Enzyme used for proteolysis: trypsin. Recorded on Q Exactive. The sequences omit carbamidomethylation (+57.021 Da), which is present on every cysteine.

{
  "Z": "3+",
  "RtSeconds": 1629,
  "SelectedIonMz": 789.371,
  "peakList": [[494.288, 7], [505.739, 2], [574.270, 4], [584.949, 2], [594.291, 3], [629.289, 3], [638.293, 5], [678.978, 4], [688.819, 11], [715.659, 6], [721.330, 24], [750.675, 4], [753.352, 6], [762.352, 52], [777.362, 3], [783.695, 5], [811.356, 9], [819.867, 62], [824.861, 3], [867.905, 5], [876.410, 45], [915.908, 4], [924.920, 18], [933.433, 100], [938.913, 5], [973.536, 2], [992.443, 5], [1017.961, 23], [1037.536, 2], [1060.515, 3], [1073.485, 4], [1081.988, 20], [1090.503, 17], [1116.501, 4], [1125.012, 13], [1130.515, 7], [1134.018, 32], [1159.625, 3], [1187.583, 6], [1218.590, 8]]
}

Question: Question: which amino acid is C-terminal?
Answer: It is arginine (R).

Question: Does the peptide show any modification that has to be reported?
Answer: No reportable modification.

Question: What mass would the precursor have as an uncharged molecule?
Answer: It comes to 2365.091 Da, via (m/z − 1.00728) × 3.

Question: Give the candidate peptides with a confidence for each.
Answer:
1. VSQWNLDFTQHSEQGDRYR | 99%

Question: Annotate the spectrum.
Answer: y3 (494.29) | y8(2+) (505.74) | y9(2+) (574.27) | y10-H2O(2+) (629.29) | y10(2+) (638.29) | y11(2+) (688.82) | y12-H2O(2+) (753.35) | y12(2+) (762.35) | y6-NH3 (777.36) | precursor-NH3(3+) (783.70) | y13-NH3(2+) (811.36) | y13(2+) (819.87) | y14-NH3(2+) (867.91) | y14(2+) (876.41) | y15-NH3(2+) (924.92) | y15(2+) (933.43) | y8-H2O (992.44) | y16-NH3(2+) (1017.96) | y17-NH3(2+) (1081.99) | y17(2+) (1090.50) | y18-H2O(2+) (1125.01) | y9-NH3 (1130.52) | y18(2+) (1134.02)

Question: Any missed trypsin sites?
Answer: The missed-cleavage count is 1, with no cut after R17.

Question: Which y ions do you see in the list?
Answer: y3, y8, y9, y10, y11, y12, y13, y14, y15, y17 and y18.

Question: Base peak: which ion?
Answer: The identity of the m/z 933.433 peak is y15(2+): the last 15 residues (NLDFTQHSEQGDRYR), charge 2+.

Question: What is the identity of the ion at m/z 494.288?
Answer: It is y3 at m/z 494.288: the last 3 residues (RYR), charge 1+.